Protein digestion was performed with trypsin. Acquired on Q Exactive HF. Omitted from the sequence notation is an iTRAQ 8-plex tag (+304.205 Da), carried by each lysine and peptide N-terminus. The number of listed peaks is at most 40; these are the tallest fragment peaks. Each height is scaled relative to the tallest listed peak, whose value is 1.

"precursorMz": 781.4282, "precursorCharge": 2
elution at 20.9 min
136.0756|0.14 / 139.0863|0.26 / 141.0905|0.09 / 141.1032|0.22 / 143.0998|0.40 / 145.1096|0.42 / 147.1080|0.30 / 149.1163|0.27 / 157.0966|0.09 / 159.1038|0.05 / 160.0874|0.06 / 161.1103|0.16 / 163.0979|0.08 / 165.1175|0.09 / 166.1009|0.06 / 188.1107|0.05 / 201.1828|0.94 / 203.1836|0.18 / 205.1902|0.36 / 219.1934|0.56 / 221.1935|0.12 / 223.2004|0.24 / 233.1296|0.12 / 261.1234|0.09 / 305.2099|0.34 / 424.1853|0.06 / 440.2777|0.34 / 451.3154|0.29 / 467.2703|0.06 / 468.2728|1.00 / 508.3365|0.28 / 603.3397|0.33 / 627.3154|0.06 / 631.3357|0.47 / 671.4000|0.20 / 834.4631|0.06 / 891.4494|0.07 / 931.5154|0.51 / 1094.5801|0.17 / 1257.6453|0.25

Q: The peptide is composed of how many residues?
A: The peptide is 7 residues long.

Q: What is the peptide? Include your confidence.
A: YYPYYGK - secure

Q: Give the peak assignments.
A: 136.0756: Imm-Y, 305.2099: whole tag, 424.1853: YPY internal, 440.2777: a1+, 451.3154: y1+, 468.2728: b1+, 508.3365: y2+, 603.3397: a2+, 631.3357: b2+, 671.4000: y3+, 834.4631: y4+, 891.4494: b4+, 931.5154: y5+, 1094.5801: y6+

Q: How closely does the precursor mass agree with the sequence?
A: Calc. m/z 781.4292, error -1.2 ppm.

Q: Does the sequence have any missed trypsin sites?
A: No site was missed.

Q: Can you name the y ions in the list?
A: y1, y2, y3, y4, y5 and y6.